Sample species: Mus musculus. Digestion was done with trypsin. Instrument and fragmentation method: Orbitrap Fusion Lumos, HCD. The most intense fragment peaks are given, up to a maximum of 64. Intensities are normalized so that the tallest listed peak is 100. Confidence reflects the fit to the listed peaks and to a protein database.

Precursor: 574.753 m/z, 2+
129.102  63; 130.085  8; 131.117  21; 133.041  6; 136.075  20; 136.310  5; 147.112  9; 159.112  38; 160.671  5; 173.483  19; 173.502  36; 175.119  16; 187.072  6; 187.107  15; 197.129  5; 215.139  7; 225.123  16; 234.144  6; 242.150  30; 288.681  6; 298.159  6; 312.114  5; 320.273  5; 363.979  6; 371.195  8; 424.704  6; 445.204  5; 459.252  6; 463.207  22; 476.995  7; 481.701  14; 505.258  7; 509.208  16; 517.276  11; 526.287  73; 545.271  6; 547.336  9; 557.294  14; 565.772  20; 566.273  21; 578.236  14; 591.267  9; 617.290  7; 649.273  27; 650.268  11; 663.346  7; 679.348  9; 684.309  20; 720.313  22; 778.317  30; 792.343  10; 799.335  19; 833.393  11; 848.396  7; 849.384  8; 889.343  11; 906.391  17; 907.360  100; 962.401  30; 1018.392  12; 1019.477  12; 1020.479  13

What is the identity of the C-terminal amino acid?
R, arginine.

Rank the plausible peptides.
LQEEADQC[+57.0215]R, probability 0.99

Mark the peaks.
| m/z | ion |
|---|---|
| 175.12 | y1 |
| 225.12 | b2-NH3 |
| 242.15 | b2 |
| 371.20 | b3 |
| 463.21 | y3 |
| 509.21 | y8-H2O 2+ |
| 578.24 | y4 |
| 649.27 | y5 |
| 778.32 | y6 |
| 889.34 | y7-H2O |
| 907.36 | y7 |
| 1018.39 | y8-NH3 |

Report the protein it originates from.
FYVE and coiled-coil domain-containing protein 1 (Fyco1, Q8VDC1), residues 676 to 684.

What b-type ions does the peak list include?
b2 and b3.

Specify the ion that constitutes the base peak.
m/z 907.360 is labelled y7, which refers to the last 7 residues (EEADQCR), charge 1+.